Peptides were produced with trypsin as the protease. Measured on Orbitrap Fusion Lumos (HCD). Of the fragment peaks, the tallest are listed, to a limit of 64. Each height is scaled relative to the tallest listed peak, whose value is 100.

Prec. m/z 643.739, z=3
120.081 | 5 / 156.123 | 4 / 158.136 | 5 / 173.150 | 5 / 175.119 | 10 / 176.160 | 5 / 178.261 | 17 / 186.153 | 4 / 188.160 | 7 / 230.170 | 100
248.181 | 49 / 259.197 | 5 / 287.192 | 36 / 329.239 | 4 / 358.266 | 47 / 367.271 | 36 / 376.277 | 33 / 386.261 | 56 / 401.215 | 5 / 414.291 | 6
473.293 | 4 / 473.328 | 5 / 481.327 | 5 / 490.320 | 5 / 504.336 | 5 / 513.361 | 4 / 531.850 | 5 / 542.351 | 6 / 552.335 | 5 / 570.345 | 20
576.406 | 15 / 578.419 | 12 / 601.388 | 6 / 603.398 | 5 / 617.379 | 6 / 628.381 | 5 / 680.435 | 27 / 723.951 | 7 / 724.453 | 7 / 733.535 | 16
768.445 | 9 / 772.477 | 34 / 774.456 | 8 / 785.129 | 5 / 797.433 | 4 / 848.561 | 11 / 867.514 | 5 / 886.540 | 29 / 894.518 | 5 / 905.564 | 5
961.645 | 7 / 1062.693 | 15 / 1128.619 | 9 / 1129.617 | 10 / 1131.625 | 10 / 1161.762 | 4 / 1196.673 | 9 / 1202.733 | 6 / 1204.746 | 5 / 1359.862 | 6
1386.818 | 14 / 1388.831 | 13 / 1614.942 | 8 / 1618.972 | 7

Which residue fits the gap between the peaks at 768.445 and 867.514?
The spacing comes out at 99.069. That corresponds to valine (V), residue mass 99.068.

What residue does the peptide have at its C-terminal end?
That is lysine (K).

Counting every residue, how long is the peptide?
It has 12 residues.

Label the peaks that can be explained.
376.28 y1 +K(tmt), 733.54 y2 +K(tmt), 367.27 y2 2+, 848.56 y3 +D, 961.65 y4 +L, 481.33 y4 2+, 1062.69 y5 +T, 531.85 y5 2+, 1161.76 y6 +V, 1359.86 y8 +PT, 680.44 y8 2+, 723.95 y9 2+ +S, 772.48 y10 2+ +P, 287.19 b1 +(tmt)-G, 386.26 b2 +V, 570.35 b4 +PS, 768.45 b6 +PT, 867.51 b7 +V, 1196.67 b10 +TLD, 552.34 b4-H2O, 259.20 a1, 358.27 a2, 542.35 a4, 473.29 int. DK(tmt), 230.17 whole tag, 724.45 y9 2+ isotope

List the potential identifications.
(tmt)-GVPSPTVTLDK(tmt)K(tmt) [0.99]

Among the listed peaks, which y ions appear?
y1, y2, y3, y4, y5, y6, y8, y9 and y10.

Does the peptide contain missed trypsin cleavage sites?
It contains 1, located after K11.

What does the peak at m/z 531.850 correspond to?
The m/z 531.850 peak is y5 2+, meaning the last 5 residues (TLDKK), charge 2+.

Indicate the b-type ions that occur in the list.
b1, b2, b4, b6, b7 and b10.